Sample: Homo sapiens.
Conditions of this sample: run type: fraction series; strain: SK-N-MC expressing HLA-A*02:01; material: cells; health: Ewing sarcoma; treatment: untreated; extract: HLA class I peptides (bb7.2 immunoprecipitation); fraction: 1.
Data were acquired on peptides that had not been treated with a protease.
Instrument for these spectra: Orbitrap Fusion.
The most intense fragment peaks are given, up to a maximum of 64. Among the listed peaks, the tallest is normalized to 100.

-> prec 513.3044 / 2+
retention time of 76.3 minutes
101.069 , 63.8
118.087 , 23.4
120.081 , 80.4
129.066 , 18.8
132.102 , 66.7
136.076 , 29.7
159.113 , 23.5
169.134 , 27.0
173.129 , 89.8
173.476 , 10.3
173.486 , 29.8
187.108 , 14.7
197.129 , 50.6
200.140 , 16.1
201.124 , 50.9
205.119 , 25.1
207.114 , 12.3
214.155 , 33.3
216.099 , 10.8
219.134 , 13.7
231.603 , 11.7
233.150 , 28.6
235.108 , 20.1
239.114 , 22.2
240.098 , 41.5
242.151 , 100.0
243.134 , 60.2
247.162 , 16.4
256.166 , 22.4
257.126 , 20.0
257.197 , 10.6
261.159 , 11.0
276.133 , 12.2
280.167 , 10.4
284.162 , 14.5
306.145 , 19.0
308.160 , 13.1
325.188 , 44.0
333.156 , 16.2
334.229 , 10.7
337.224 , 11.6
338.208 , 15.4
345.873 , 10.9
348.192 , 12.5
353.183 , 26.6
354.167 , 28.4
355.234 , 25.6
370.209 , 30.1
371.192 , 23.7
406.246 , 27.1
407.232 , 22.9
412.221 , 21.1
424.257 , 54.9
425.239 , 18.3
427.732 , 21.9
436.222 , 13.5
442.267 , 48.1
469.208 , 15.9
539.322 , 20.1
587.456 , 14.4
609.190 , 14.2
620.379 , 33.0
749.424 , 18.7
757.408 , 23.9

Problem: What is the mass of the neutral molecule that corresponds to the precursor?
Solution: 1024.594 Da, from (m/z − 1.00728) × 2.

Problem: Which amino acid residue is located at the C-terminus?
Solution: Leucine or isoleucine, symbol L/I.

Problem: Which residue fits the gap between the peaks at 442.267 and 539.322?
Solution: Here the gap is 97.055, a match for proline (P) with its residue mass of 97.053.

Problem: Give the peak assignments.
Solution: 132.102 is y1; 214.155 is a2; 242.151 is b2; 243.134 is y2-NH3; 284.162 is int. SPV; 325.188 is int. PVQ; 337.224 is b3-H2O; 338.208 is b3-NH3; 355.234 is b3; 370.209 is y3-H2O; 371.192 is y3-NH3; 412.221 is int. SPVQ; 424.257 is b4-H2O; 425.239 is b4-NH3; 442.267 is b4; 539.322 is b5; 620.379 is b6-H2O; 749.424 is b7-NH3

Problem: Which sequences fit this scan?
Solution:
1. QLISPVQQL - almost certain

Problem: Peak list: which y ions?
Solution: y1.

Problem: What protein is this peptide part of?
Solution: Membrane-bound transcription factor site-2 protease (MBTPS2, O43462), residues 210 to 218.

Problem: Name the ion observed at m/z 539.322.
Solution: m/z 539.322 is labelled b5, which refers to the first 5 residues (QLISP), charge 1+.